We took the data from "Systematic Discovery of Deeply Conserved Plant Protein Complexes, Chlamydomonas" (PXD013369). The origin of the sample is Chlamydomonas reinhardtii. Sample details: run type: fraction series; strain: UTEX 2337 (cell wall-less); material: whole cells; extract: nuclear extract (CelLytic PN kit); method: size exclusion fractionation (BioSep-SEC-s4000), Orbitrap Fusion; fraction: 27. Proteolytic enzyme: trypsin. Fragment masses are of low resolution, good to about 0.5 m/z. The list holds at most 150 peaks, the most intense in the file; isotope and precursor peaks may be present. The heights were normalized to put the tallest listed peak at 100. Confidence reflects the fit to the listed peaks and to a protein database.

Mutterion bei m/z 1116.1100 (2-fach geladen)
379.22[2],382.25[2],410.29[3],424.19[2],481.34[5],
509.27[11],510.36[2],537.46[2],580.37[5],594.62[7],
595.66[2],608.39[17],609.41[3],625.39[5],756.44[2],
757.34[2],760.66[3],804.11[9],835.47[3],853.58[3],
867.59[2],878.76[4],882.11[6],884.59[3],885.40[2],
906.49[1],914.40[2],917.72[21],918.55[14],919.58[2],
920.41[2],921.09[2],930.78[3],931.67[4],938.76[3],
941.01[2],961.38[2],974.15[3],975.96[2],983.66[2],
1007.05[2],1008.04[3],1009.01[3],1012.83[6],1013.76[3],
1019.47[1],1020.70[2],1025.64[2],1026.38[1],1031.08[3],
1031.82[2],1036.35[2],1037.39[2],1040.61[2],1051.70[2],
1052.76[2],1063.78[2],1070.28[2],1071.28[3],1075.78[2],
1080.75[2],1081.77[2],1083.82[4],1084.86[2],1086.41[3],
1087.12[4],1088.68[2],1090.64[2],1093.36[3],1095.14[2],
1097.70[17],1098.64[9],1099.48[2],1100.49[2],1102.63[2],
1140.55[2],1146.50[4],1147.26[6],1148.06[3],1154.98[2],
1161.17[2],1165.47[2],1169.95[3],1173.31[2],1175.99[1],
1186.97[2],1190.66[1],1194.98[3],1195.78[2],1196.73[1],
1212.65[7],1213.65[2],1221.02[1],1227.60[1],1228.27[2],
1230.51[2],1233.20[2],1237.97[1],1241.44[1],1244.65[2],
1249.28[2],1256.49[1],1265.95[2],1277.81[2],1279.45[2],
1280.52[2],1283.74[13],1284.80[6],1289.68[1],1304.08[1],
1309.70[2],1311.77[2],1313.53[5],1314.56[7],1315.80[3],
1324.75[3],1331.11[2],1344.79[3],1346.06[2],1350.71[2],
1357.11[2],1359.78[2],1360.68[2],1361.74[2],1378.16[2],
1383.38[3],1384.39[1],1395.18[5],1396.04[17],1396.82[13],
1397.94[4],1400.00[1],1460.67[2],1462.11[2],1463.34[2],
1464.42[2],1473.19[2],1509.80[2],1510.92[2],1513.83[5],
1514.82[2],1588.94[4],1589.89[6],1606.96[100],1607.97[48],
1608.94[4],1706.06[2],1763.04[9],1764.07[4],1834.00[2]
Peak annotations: 756.44: y7; 884.59: y8 +Q; 1040.61: y10 +GV; 1097.70: y11 +G; 1212.65: y12 +D; 1283.74: y13 +A; 1396.82: y14 +I; 1606.96: y16 +PI; 804.11: y16^2; 853.58: y17^2 +V; 1763.04: y18 +G; 882.11: y18^2; 938.76: y19^2 +L; 974.15: y20^2 +A; 835.47: b9; 481.34: y4-NH3; 537.46: y5-H2O; 1588.94: y16-H2O; 509.27: b6-NH3; 608.39: b7-NH3; 930.78: b10-H2O; 931.67: b10-NH3; 510.36: b6-NH3 13C; 609.41: b7-NH3 13C; 885.40: y8 13C; 1098.64: y11 13C; 1213.65: y12 13C; 1284.80: y13 13C; 1397.94: y14 13C; 1607.97: y16 13C; 1764.07: y18 13C
Proposed sequence: VANALGVPIIADGGVQNSGHITK (99%)
Chemical formula: C97H163N29O31; Calculated mass: 2230.2070 Da; Precursor error: -0.7 ppm; Share of listed intensity explained: 49%; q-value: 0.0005; Protein's organism: Chlamydomonas reinhardtii; Residues the ladder does not order: V1-N3, P8-I9, G14-V15, N17-K23